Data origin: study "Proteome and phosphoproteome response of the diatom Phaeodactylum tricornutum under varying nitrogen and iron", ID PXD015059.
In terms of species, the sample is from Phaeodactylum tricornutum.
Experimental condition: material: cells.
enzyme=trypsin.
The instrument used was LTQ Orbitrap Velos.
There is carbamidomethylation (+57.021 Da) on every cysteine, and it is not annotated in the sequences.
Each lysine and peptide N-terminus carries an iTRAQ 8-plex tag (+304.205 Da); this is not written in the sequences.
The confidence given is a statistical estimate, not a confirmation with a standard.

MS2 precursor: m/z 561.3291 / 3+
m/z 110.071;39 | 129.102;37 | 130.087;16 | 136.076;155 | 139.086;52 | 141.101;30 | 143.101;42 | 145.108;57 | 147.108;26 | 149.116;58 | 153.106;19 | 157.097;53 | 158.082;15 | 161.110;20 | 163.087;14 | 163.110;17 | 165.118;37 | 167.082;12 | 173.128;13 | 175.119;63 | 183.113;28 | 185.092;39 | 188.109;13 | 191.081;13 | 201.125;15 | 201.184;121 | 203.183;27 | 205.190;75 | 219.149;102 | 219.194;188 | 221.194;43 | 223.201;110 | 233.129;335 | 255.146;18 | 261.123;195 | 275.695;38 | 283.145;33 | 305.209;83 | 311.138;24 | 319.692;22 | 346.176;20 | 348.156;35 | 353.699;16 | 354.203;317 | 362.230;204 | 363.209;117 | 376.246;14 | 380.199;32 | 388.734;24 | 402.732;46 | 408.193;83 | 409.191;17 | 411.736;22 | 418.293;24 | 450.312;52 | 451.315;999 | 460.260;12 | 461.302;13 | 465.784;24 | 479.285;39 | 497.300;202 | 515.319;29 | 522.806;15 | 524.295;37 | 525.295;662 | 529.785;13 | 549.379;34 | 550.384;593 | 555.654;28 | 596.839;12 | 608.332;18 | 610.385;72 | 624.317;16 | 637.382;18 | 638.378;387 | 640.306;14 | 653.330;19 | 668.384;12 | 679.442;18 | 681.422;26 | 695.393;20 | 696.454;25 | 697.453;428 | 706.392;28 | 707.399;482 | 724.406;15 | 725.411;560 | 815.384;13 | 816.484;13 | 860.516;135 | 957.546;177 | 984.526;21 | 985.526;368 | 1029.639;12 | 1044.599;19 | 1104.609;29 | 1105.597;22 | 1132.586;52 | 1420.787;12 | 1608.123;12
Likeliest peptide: GYISPYFVK (secure, 99%)
Modifications: only the fixed ones | Molecular formula: C68[13C]14H124N16[15N]2O19 | Precursor mass error: -2.7 ppm | Explained intensity: 70% | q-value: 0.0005 | From protein: 60 kDa chaperonin (PTTT1_LOCUS29181, A0A8J9X3L6) | Organism: Phaeodactylum tricornutum | Order not fixed by the main ion series: none
Annotated peaks:
136.076 immonium Y
157.097 internal-SP-CO
167.082 internal-SP-H2O
185.092 internal-SP
233.129 internal-PY-CO
261.123 internal-PY
275.695 y2²⁺
283.145 internal-YF-CO
305.209 cleaved tag
311.138 internal-YF
348.156 internal-SPY
362.230 b1
408.193 internal-PYF
451.315 y1
479.285 y5²⁺
497.300 a2
522.806 y6²⁺
525.295 b2
550.384 y2
555.654 p-NH3³⁺
610.385 a3
638.378 b3
679.442 y3-H2O
697.453 y3
707.399 b4-H2O
725.411 b4
860.516 y4
985.526 b6
1044.599 y6
1132.586 b7